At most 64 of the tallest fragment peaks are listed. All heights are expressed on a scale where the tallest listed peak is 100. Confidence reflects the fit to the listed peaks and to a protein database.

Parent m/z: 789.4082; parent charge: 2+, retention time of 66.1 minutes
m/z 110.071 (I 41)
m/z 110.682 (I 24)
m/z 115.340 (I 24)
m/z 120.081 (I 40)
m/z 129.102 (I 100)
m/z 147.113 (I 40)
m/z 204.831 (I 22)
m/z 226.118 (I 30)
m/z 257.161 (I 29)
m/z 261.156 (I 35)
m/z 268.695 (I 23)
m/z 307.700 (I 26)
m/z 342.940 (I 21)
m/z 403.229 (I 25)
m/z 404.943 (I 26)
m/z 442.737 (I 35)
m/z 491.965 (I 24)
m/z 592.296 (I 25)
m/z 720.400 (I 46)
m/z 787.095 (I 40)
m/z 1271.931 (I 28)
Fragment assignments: 120.081: F immonium, 129.102: y(1)-H2O, 147.113: y(1), 257.161: b(2), 261.156: y(2), 403.229: y(4), 720.400: y(7)
ID: KQQQDVMGFLAANK (probable, 90%)
PTMs: none | Calculated monoisotopic mass: 1576.8032 Da | Precursor error: -0.8 ppm | Share of listed intensity explained: 45% | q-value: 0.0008 | Protein: SH3 domain-binding glutamic acid-rich-like protein (A0A8C4HU80) | Location: 9-22 | Species: Dicentrarchus labrax | Order not fixed by the main ion series: K1-Q2, Q3-M7, G8-L10

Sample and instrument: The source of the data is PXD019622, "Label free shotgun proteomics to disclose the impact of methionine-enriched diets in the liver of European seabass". Organism: Dicentrarchus labrax. Recorded for this sample: material: liver; time: 85 days of feeding. Digestion of the proteins employed trypsin. The measurements were made on Q Exactive.